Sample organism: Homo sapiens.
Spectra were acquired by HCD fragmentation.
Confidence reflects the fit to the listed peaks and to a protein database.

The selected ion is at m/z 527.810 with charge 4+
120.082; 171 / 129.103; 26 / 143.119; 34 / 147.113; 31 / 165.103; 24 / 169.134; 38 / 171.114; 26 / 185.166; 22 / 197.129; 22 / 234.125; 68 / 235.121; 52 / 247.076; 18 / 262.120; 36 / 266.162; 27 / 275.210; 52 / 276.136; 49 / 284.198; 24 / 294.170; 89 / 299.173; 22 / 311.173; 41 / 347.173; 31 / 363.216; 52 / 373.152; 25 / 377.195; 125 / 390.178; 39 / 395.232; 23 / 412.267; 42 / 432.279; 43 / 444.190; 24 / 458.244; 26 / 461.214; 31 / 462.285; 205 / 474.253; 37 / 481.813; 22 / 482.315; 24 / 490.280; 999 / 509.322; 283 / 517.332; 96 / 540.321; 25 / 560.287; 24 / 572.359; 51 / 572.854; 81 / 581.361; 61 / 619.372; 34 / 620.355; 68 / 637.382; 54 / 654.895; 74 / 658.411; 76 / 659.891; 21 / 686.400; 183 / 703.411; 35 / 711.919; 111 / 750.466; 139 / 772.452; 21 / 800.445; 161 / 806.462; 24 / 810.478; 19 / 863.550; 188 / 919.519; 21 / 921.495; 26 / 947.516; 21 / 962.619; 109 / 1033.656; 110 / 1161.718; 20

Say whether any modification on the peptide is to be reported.
No reportable modification.

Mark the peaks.
y1 +K 147.113; y2 +K 275.210; y3 +H 412.267; y4 +P 509.322; y5 +Q 637.382; y6 +L 750.466; y7 +L 863.550; y7++ 432.279; y8 +V 962.619; y8++ 481.813; y9 +A 1033.656; y9++ 517.332; y10 +Q 1161.718; y10++ 581.361; y11++ +F 654.895; y12++ +N 711.919; y14+++ +PV 540.321; b3 +RYG 377.195; b4 +L 490.280; b5++ +P 294.170; b6 +V 686.400; b7 +N 800.445; b8 +F 947.516; y1-H2O 129.103; y5-NH3 620.355; y10-NH3++ 572.854; y12-NH3++ 703.411; a4 462.285; a6 658.411; a7 772.452; a8 919.519; int GL-CO 143.119; int PV-CO 169.134; int GL 171.114; int PV 197.129; int NF-CO 234.125; int PH 235.121; int NF 262.120; int HK 266.162; int FQ 276.136; int AVL 284.198; int QAV 299.173; int PVN 311.173; int FQA 347.173; int PHK 363.216; int NFQ 390.178; int PVNF 458.244; int NFQA 461.214; F immonium 120.082; y8++ M+1 482.315

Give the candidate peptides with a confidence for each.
{"RYGLPVNFQAVLLQPHKK": 0.99}